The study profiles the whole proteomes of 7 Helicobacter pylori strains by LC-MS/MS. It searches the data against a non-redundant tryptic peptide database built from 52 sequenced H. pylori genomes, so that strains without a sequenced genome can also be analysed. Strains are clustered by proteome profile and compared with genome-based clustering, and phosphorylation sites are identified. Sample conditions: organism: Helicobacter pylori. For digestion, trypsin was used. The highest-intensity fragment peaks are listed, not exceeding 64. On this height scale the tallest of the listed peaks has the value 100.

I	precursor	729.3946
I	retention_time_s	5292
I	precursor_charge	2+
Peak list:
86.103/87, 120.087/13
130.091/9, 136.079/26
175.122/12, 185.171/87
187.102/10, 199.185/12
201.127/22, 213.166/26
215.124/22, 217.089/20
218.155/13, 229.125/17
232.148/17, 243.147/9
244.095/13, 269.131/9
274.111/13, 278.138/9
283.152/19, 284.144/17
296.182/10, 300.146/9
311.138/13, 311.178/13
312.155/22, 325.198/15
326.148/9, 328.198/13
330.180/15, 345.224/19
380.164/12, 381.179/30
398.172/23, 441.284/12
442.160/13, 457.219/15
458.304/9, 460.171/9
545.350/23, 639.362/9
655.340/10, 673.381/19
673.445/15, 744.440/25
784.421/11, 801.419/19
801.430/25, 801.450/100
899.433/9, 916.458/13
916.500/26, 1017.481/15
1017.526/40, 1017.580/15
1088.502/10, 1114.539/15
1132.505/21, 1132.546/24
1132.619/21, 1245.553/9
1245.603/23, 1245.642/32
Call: VILDTDGAQSLLGR
P(correct): 99%
Monoisotopic mass: 1456.7886 Da | From protein: DNA translocase FtsK (ftsK, O25722) | Protein positions: 723-736 | Protein's organism: Helicobacter pylori | Observed mass: 1456.775 Da | Stretches of unproven order: V1-I2
Fragment matches:
- y1, 175.122
- a2, 185.171
- int SL, 201.127
- b2, 213.166
- y2, 232.148
- int DGA, 244.095
- y3-NH3, 328.198
- y3, 345.224
- b4, 441.284
- y4, 458.304
- y5, 545.350
- y6, 673.381
- y7, 744.440
- y8-NH3, 784.421
- y8, 801.450
- y9-NH3, 899.433
- y9, 916.500
- y10, 1017.526
- y11-H2O, 1114.539
- y11, 1132.546
- y12, 1245.642